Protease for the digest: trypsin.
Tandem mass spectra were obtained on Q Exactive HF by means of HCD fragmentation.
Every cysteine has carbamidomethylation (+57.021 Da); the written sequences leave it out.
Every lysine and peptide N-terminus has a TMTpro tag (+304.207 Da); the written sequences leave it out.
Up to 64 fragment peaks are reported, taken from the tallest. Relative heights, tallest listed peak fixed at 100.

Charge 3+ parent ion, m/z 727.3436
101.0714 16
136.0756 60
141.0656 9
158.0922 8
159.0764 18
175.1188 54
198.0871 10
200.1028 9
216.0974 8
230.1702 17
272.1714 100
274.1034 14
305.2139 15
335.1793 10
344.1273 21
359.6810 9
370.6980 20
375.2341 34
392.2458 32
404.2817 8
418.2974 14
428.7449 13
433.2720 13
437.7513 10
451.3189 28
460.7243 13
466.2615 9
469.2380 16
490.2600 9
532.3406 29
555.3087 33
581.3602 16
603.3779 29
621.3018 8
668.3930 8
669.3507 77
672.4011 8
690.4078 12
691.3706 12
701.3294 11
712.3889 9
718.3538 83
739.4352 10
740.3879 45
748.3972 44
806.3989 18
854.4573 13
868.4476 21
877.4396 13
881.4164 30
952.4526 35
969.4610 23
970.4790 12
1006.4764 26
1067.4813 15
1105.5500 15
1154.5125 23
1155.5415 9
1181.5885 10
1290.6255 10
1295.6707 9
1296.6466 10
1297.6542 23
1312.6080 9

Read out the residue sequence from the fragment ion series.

Precursor record: m/z 727.3436 | charge 3+ | neutral mass 2179.009 Da.

With water plus a proton (19.018) as the starting point, the y ladder from the C-terminus reads:
y1 175.1188: +156.1010 = R
y3 375.2341: +200.1153 = a gap that fits L/I + S, or T + V (order open)
y4 490.2600: +115.0259 = D
y5 621.3018: +131.0418 = M
y6 718.3538: +97.0520 = P
y7 881.4164: +163.0626 = Y
y8 952.4526: +71.0362 = A
y9 1067.4813: +115.0287 = D
y10 1154.5125: +87.0312 = S
Subtract the last y ion from the whole peptide (MH+): 1025.50 = an unread stretch

For the b series, read from the N-terminus and start from a proton (1.007):
b1 392.2458: +391.2385 = S with the terminal +304.21
b2 555.3087: +163.0629 = Y
b3 669.3507: +114.0420 = N
b4 740.3879: +71.0372 = A
b5 868.4476: +128.0597 = Q

From b 868.4476, y 1154.5125 and the neutral mass: 158.06 = a gap that fits A + S, or G + T (order open)

So far the sequence reads SYNAQ<158.06>SDAYPMD<200.1153>R, with masses in place of the unread parts.

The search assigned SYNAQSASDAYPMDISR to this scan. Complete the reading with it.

158.06 = SA (calculated 158.069)
200.1153 = IS (calculated 200.116)
Total: 2179.018 Da calculated, 2179.009 Da from the precursor.

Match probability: 99%
Fragment annotation: y6 (718.3538), b3 (669.3507), imm Y (136.0756), y1 (175.1188), b4 (740.3879), y8 (952.4526), y3 (375.2341), b2 (555.3087), b1 (392.2458), y7 (881.4164), y10 (1154.5125), int(PMD) (344.1273), b5 (868.4476), int(SA) (159.0764), imm Q (101.0714), y9 (1067.4813), whole tag (305.2139), int(ASD) (274.1034), y6-NH3 (701.3294), int(QS-H2O) (198.0871), y6^2+ (359.6810), a4 (712.3889), int(SA-H2O) (141.0656), y4 (490.2600), int(AQ) (200.1028), int(QS) (216.0974), y1-NH3 (158.0922), y5 (621.3018)
Likely also present: GAVASTTGGAVEEPEYLAR, 3+, precursor 728.05. Ions: b2 (433.2720), b3 (532.3406), b4 (603.3779), b5 (690.4078), y6 (748.3972), y7 (877.4396), y8 (1006.4764), y9 (1105.5500), y12 (1290.6255)